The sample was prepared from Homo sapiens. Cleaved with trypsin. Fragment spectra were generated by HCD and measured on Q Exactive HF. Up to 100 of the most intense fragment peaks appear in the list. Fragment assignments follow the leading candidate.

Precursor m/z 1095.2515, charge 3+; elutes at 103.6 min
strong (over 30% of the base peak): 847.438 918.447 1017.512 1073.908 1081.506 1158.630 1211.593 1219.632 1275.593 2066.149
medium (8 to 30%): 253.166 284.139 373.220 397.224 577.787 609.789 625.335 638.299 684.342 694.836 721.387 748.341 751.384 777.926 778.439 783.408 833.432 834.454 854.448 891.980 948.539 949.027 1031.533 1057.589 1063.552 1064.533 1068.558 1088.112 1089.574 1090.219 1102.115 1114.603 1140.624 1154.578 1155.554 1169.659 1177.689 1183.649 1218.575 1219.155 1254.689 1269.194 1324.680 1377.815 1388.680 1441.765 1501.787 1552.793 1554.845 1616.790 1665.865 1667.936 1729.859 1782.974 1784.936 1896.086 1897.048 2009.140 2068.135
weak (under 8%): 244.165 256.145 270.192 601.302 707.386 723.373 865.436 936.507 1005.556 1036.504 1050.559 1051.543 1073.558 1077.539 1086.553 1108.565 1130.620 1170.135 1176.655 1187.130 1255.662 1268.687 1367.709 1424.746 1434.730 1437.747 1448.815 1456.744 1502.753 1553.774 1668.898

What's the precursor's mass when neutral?
3282.733 Da = 3 × (m/z − 1.00728).

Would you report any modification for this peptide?
The answer is yes: oxidation on M23.

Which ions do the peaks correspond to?
- p-CH4SO³⁺, 1073.91
- y11, 1275.59
- b10, 1158.63
- y11-CH4SO, 1211.59
- b7, 847.44
- y9, 1081.51
- y8, 918.45
- b18, 2066.15
- y9-CH4SO, 1017.51
- b15, 1782.97
- p-NH3³⁺, 1089.57
- y8-CH4SO, 854.45
- PWILD internal, 625.34
- y10, 1218.58
- y12-CH4SO, 1324.68
- y12, 1388.68
- b15²⁺, 891.98
- b12, 1441.77
- y10²⁺, 609.79
- b10-H2O, 1140.62
- b17, 2009.14
- b13²⁺, 777.93
- y10-CH4SO, 1154.58
- b21²⁺, 1219.16
- b20²⁺, 1183.65
- b9, 1057.59
- y14, 1616.79
- y11²⁺, 638.30
- b13, 1554.85
- y13²⁺, 751.38
- PW internal, 284.14
- b19²⁺, 1102.12
- b22²⁺ M+1, 1269.19
- y15, 1729.86
- y14-CH4SO, 1552.79
- y15-CH4SO, 1665.87
- y18²⁺, 1063.55
- b16²⁺, 948.54
- y7-CH4SO, 783.41
- y13, 1501.79
- y6, 748.34
- b12²⁺, 721.39
- b14, 1667.94
- PWI internal, 397.22
- y3, 373.22
- y6-CH4SO, 684.34
- b14²⁺, 834.45
- y10-CH4SO²⁺, 577.79
- y12²⁺, 694.84
- b2-NH3, 253.17
- b11, 1255.66
- b2, 270.19
- y5, 601.30
- b12-NH3, 1424.75
- y15²⁺, 865.44
- PW-CO internal, 256.15
- b22²⁺, 1268.69

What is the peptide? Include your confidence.
IRFPGFEPLTPWILDLLGHYAVM[+15.9949]NNPTR, 0.99